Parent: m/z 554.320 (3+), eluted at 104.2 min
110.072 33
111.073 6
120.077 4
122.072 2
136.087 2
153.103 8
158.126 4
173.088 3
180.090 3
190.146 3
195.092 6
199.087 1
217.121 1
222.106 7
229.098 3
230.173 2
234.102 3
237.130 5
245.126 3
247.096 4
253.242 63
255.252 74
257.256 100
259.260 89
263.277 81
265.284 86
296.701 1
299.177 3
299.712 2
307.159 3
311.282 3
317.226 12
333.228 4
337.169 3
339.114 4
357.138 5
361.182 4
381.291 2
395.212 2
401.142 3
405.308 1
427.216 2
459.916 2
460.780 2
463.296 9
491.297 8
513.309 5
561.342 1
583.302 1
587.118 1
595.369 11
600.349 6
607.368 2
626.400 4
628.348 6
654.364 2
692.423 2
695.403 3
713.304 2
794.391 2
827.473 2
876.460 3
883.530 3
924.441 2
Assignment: [+304.2071]-WHIPMPSGK[+304.2071] 90%
Theoretical neutral mass: 1659.9416 Da | Bonds covered: 4 of 8 | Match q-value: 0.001 | Taxon: Cricetulus griseus | Measured neutral mass: 1659.938 Da
Peak labels: imm(H) 110.072, a1 463.296, b1 491.297, y3 595.369, a2 600.349, b2 628.348, y4 692.423

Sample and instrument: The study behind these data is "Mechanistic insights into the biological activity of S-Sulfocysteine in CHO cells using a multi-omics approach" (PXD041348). Sample from Cricetulus griseus. The sample: run type: fraction series; strain: CHO-K1 GS; material: cells; extract: tryptic peptides, high pH reversed-phase fraction; fraction: fraction 4. The proteins had been digested by trypsin. Analysis was carried out on timsTOF Pro.